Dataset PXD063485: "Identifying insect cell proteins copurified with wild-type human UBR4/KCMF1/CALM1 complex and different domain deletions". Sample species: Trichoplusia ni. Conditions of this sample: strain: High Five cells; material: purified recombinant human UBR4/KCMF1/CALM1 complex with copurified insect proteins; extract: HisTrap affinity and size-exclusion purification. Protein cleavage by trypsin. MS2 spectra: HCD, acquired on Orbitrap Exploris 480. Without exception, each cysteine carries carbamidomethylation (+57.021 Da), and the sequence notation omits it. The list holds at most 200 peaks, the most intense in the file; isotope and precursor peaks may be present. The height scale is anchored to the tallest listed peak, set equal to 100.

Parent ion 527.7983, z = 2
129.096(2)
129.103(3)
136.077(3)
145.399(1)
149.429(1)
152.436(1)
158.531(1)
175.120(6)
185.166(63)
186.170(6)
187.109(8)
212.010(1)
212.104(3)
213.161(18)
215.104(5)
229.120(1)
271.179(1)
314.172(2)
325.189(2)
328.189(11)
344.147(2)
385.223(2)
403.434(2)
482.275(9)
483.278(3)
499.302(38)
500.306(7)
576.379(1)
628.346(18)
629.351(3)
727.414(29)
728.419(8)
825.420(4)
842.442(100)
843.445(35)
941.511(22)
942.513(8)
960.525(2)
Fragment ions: 842.44 -> y7+, 185.17 -> a2+, 499.30 -> y4+, 843.45 -> y7+ isotope, 727.41 -> y6+, 941.51 -> y8+, 628.35 -> y5+, 213.16 -> b2+, 328.19 -> b3+, 482.28 -> y4-NH3+, 942.51 -> y8+ isotope, 728.42 -> y6+ isotope, 187.11 -> int. VD-CO, 500.31 -> y4+ isotope, 175.12 -> y1+, 186.17 -> a2+ isotope, 215.10 -> int. VD, 825.42 -> y7-NH3+, 212.10 -> int. PN, 629.35 -> y5+ isotope, 483.28 -> y4-NH3+ isotope, 344.15 -> int. DVE, 325.19 -> int. PNL, 314.17 -> int. VDV, 385.22 -> y3-NH3+, 229.12 -> int. VE, 271.18 -> y2-NH3+
Interpretation: IVDVEPNLR
Certainty: 99%
Mods: none; Calculated mass: 1053.5819 Da; Error: +0.2 ppm; Matched intensity: 96%; Cleavages seen: 6 of 8; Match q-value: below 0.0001; Protein match: Brain tumor protein-like (LOC113508404, A0A7E5X1Z5); Location: 214-222; Species: Trichoplusia ni; Neutral mass: 1053.582 Da